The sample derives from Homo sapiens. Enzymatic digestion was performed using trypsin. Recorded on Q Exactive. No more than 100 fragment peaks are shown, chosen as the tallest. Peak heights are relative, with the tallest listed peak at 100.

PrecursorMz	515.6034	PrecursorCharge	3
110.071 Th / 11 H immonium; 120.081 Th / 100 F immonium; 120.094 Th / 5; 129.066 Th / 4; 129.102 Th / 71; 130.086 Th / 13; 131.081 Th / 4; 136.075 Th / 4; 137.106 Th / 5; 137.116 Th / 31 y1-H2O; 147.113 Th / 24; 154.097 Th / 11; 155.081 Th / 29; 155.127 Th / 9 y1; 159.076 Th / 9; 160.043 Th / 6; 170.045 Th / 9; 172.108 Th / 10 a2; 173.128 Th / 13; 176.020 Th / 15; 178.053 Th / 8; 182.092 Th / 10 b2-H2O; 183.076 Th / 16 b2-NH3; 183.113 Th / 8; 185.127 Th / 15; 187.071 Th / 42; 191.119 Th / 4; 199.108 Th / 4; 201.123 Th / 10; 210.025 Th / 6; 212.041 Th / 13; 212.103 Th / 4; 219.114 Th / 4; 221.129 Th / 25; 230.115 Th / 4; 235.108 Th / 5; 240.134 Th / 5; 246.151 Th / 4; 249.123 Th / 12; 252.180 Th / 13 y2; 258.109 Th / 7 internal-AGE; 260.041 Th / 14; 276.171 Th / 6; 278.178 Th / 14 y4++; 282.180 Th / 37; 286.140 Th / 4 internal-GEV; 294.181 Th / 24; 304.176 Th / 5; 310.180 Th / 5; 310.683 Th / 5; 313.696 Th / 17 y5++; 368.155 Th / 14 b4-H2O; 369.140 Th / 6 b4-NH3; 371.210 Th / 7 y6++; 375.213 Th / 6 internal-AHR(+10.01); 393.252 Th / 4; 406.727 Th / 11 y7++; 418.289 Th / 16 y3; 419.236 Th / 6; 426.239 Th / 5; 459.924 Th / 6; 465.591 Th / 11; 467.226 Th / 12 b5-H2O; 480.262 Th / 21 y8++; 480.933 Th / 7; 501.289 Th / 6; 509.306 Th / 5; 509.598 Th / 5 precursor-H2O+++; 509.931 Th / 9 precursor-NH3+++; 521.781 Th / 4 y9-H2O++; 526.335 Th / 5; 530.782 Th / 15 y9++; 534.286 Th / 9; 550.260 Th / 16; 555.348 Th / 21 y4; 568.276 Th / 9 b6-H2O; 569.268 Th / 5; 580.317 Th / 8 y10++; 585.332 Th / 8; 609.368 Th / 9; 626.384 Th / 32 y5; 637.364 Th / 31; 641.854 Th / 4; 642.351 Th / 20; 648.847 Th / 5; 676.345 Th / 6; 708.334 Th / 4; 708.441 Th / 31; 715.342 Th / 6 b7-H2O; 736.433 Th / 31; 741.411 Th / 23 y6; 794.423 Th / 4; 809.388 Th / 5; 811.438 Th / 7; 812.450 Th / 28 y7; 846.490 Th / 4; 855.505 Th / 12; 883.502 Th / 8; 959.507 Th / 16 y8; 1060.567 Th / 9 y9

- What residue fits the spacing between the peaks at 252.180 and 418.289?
  Here the gap is 166.109, a match for arginine (R) with a heavy SILAC label with its residue mass of 166.109.

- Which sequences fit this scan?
  QAGEVTFADAHR(+10.01)PK(+8.01)
Estimated probability: 99%
Also possible: n/a

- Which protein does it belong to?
  Serine/arginine-rich splicing factor 5 (SRSF5, Q13243), residues 130 to 143.

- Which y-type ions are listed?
  y1, y2, y3, y4, y5, y6, y7, y8, y9 and y10.

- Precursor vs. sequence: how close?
  We calculate m/z 515.6027, so the error is +1.4 ppm.

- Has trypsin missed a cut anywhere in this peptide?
  There are none.